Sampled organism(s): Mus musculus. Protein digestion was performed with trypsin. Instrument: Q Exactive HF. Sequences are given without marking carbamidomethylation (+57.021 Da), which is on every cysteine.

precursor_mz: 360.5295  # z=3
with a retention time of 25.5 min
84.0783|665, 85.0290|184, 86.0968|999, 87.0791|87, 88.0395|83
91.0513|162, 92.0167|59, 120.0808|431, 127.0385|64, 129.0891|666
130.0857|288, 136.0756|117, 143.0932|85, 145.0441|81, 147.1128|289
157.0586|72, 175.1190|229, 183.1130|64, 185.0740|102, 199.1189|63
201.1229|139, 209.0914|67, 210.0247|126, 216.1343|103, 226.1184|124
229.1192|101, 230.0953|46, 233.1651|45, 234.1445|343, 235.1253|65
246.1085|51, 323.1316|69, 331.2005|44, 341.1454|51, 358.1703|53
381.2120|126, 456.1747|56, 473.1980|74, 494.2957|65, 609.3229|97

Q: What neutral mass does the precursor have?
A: Taking the proton mass 1.00728 off the m/z and then multiplying by 3 gives 1078.567 Da.

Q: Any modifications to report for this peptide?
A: No, none.

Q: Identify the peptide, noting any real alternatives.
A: LDNKDLFSK, 0.99

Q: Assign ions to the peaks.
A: 147.1128 is y1 | 234.1445 is y2 | 381.2120 is y3 | 494.2957 is y4 | 609.3229 is y5 | 229.1192 is b2 | 130.0857 is y1-NH3 | 216.1343 is y2-H2O | 201.1229 is a2 | 358.1703 is int. DNK | 473.1980 is int. DNKD | 86.0968 is imm. L/I | 88.0395 is imm. D | 120.0808 is imm. F

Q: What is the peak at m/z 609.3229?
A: m/z 609.3229 is due to y5, that is, the last 5 residues (DLFSK), charge 1+.

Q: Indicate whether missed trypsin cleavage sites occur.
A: Number missed: 1, directly after K4.